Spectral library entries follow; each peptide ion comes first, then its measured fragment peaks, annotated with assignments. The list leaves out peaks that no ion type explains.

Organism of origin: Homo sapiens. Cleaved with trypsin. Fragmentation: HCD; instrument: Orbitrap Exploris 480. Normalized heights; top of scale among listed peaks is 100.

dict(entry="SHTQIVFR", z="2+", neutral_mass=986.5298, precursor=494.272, mz=[158.093, 175.120, 197.104, 207.088, 225.099, 239.115, 308.137, 326.147, 441.752, 450.757, 485.268, 645.373, 662.399, 745.437, 763.447, 813.430], rel_int=[2, 20, 16, 4, 93, 5, 6, 14, 11, 11, 27, 2, 40, 12, 100, 2], ion=["y1-NH3", "y1", "a2", "b2-H2O", "b2", "internal HT", "b3-H2O", "b3", "y7-H2O^2+", "y7^2+", "p-H2O^2+", "y5-NH3", "y5", "y6-H2O", "y6", "b7"])
Probability: 0.95

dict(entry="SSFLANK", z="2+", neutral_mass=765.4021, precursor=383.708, mz=[120.081, 129.103, 130.087, 147.077, 147.113, 157.062, 157.134, 175.072, 185.130, 207.113, 235.108, 243.146, 244.130, 261.158, 296.678, 299.172, 304.131, 315.166, 322.141, 332.194, 348.193, 445.278, 575.323, 592.347, 661.368, 679.377], rel_int=[100, 27, 7, 49, 14, 3, 2, 25, 4, 11, 5, 3, 9, 29, 3, 3, 12, 4, 2, 41, 2, 40, 2, 33, 2, 9], ion=["immonium F", "y1-H2O", "y1-NH3", "a2", "y1", "b2-H2O", "internal LA-CO", "b2", "internal LA", "internal SF-CO", "internal SF", "y2-H2O", "y2-NH3", "y2", "y5^2+", "internal LAN", "b3-H2O", "y3-NH3", "b3", "y3", "internal SFL", "y4", "y5-NH3", "y5", "y6-H2O", "y6"])
Probability: 0.99

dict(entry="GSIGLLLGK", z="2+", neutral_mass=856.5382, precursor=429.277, mz=[127.051, 129.103, 130.087, 143.118, 145.061, 147.113, 171.113, 173.129, 183.113, 186.124, 199.181, 201.124, 204.135, 227.176, 230.150, 240.135, 258.145, 284.198, 297.156, 315.167, 317.219, 357.251, 397.282, 410.239, 420.272, 523.324, 543.387, 600.408, 713.493], rel_int=[4, 11, 5, 4, 11, 11, 9, 15, 2, 6, 3, 5, 33, 3, 2, 12, 1, 30, 2, 3, 28, 5, 8, 3, 2, 1, 9, 100, 17], ion=["b2-H2O", "y1-H2O", "y1-NH3", "internal IG-CO", "b2", "y1", "internal IG", "internal SI-CO", "internal SI-H2O", "y2-H2O", "internal LL-CO", "internal SI", "y2", "internal LL", "a3", "b3-H2O", "b3", "internal IGL", "b4-H2O", "b4", "y3", "y7^2+", "internal IGLL", "b5-H2O", "p-H2O^2+", "b6-H2O", "y5", "y6", "y7"])
Probability: 0.99

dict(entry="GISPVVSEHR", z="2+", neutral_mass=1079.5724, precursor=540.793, mz=[143.118, 157.098, 169.134, 171.113, 175.119, 185.093, 197.129, 240.135, 258.146, 266.151, 284.161, 296.197, 312.178, 314.165, 363.699, 383.229, 412.226, 441.222, 446.736, 455.741, 528.253, 610.297, 627.322, 726.390, 806.421, 823.443, 892.463, 910.475], rel_int=[67, 14, 35, 38, 21, 16, 26, 3, 13, 5, 17, 5, 23, 4, 3, 5, 45, 4, 8, 26, 53, 2, 100, 49, 4, 89, 2, 46], ion=["a2", "internal SP-CO", "internal PV-CO", "b2", "y1", "internal SP", "internal PV", "b3-H2O", "b3", "internal SPV-H2O", "internal SPV", "internal PVV", "y2", "y5^2+", "y6^2+", "internal SPVV", "y7^2+", "y3", "y8-H2O^2+", "y8^2+", "y4", "y5-NH3", "y5", "y6", "y7-NH3", "y7", "y8-H2O", "y8"])
Probability: 0.99

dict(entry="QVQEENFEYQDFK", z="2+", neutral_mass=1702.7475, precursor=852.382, mz=[120.081, 129.102, 130.086, 136.076, 147.113, 200.140, 210.124, 211.108, 228.134, 241.082, 244.093, 258.108, 259.092, 294.181, 338.182, 339.166, 356.193, 387.151, 391.160, 407.156, 409.208, 467.226, 468.208, 519.257, 520.244, 537.267, 596.266, 700.330, 710.310, 729.812, 811.365, 829.372, 843.375, 858.367, 976.439, 986.423, 1073.459, 1090.483, 1149.480, 1201.508, 1219.525, 1330.560, 1348.568, 1392.561, 1458.607, 1459.604, 1476.627], rel_int=[23, 38, 16, 11, 36, 100, 27, 23, 44, 25, 13, 29, 8, 54, 15, 47, 15, 7, 8, 14, 29, 8, 13, 9, 13, 31, 7, 61, 7, 14, 10, 50, 40, 12, 38, 19, 12, 49, 7, 11, 42, 11, 51, 16, 12, 43, 39], ion=["immonium F", "y1-H2O", "y1-NH3", "immonium Y", "y1", "a2", "b2-H2O", "b2-NH3", "b2", "internal EE-H2O", "internal EN", "internal QE", "internal EE", "y2", "b3-H2O", "b3-NH3", "b3", "internal QEE", "internal ENF", "internal YQD", "y3", "b4-H2O", "b4-NH3", "y4-H2O", "y4-NH3", "y4", "b5-H2O", "y5", "b6-H2O", "y11-H2O^2+", "y6-H2O", "y6", "p-H2O^2+", "b7-NH3", "y7", "b8-H2O", "y8-NH3", "y8", "b9-H2O", "y9-H2O", "y9", "y10-H2O", "y10", "b11-H2O", "y11-H2O", "y11-NH3", "y11"])
Probability: 0.99